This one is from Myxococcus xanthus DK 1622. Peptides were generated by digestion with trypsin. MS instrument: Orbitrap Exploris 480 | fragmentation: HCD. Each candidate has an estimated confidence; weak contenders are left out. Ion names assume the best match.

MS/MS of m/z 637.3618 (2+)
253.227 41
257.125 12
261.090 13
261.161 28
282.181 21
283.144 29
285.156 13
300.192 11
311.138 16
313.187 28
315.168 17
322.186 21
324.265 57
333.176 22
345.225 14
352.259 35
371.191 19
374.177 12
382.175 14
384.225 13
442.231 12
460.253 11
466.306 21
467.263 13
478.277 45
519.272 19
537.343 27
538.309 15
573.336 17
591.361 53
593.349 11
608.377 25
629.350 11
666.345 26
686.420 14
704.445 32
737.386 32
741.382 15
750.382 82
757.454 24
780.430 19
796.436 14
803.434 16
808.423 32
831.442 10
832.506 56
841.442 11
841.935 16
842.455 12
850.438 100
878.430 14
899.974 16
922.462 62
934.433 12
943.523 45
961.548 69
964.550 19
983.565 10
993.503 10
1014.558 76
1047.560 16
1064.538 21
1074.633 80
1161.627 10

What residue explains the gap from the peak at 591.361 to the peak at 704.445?
The residue matching the gap of 113.084 is leucine or isoleucine (L/I), residue mass 113.084.

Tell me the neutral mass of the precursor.
With 1.00728 as the proton mass, (m/z − 1.00728) × 2 = 1272.709 Da.

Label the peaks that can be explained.
y2 322.186; y4 478.277; y5 591.361; y6 704.445; y7 832.506; y8 961.548; y9 1074.633; b3 313.187; b4 442.231; b6-NH3 666.345; internal-QLE 371.191

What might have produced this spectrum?
AQLEQIIGVFR - 0.90